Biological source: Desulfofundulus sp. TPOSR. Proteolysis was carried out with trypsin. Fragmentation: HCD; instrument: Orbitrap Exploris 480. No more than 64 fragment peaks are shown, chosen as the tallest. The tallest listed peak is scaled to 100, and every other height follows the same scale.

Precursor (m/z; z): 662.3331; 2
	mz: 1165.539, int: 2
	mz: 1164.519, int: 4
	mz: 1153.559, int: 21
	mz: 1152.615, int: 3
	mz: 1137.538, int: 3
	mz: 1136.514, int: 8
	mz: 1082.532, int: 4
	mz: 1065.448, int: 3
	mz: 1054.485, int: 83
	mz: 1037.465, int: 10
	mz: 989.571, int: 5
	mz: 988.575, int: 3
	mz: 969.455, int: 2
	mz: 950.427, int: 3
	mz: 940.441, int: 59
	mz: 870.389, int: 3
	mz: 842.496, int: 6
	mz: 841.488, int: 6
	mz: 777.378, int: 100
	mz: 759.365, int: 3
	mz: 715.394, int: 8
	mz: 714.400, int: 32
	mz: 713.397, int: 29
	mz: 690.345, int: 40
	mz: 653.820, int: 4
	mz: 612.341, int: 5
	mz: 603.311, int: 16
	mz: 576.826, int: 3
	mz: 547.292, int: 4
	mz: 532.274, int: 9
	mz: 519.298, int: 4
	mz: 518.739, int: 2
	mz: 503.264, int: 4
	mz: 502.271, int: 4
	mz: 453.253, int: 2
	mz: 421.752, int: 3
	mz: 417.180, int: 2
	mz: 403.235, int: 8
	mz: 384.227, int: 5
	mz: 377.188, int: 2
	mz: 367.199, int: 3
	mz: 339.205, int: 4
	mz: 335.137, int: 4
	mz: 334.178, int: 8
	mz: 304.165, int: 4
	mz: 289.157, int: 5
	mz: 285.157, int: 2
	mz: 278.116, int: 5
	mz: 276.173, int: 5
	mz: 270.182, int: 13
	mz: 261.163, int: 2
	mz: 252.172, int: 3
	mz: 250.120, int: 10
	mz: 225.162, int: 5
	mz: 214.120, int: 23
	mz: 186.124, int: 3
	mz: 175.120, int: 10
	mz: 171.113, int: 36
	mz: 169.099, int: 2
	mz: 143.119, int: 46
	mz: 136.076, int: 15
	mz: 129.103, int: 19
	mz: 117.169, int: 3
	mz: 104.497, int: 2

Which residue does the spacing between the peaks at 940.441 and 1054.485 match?
Taking the difference yields 114.044, in agreement with asparagine (N), residue mass 114.043.

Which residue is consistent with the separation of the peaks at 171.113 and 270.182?
Delta = 99.069; match: valine (V) (residue mass 99.068).

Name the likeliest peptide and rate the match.
GIVNYSSAEVER
Probability correct: 0.99

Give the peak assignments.
y7	777.378
y9	1054.485
y8	940.441
a2	143.119
y6	690.345
b2	171.113
int. VN	214.120
y10	1153.559
y5	603.311
imm. Y	136.076
b3	270.182
y1	175.120
y9-NH3	1037.465
int. NY-CO	250.120
y4	532.274
y3	403.235
y10-NH3	1136.514
int. NY	278.116
b4	384.227
b5	547.292
y2	304.165
a5	519.298
p-NH3++	653.820
y7-H2O	759.365
int. VN-CO	186.124
b4-NH3	367.199
b3-H2O	252.172
y9-H2O++	518.739
Likely interfering peptide: VAYFKPIGSPSR [z=2] - b3 334.178, y5 503.264, y7 713.397, y8 841.488